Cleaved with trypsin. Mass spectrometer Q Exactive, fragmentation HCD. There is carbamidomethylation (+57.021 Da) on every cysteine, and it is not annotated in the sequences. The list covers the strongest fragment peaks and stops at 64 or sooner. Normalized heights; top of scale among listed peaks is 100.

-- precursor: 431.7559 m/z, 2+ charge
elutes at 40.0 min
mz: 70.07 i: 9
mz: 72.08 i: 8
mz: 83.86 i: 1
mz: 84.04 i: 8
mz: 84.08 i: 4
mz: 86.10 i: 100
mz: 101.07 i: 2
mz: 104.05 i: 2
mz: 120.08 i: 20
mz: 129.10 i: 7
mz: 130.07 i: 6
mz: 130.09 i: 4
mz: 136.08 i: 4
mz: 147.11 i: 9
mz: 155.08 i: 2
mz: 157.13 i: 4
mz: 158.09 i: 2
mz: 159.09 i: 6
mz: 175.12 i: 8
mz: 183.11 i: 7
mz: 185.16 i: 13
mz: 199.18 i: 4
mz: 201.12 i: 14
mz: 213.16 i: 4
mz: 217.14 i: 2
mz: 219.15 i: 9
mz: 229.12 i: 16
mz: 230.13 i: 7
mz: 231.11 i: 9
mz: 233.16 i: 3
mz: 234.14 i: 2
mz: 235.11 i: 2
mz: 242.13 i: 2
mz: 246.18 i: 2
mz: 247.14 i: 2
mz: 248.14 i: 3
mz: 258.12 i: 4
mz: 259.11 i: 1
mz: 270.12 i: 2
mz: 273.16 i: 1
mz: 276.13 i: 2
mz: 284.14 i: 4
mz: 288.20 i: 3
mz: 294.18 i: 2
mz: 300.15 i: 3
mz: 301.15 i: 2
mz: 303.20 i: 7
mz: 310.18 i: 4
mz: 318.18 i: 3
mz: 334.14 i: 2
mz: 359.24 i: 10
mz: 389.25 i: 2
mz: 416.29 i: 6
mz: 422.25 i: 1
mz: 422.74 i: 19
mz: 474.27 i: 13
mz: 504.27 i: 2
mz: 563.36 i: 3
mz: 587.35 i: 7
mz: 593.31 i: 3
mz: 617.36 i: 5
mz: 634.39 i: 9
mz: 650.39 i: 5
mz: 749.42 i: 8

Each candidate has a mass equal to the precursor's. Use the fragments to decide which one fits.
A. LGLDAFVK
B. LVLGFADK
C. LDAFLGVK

Answer: C (LDAFLGVK).

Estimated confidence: secure
Explained peaks: {"immonium V": 72.08, "immonium K-NH3": 84.08, "immonium L/I": 86.10, "immonium F": 120.08, "y1-H2O": 129.10, "y1-NH3": 130.09, "y1": 147.11, "a2": 201.12, "b2": 229.12, "y2": 246.18, "b3": 300.15, "y3": 303.20, "int(FLG)": 318.18, "int(DAF)": 334.14, "y4": 416.29, "y5": 563.36, "y6-NH3": 617.36, "y6": 634.39, "y7": 749.42}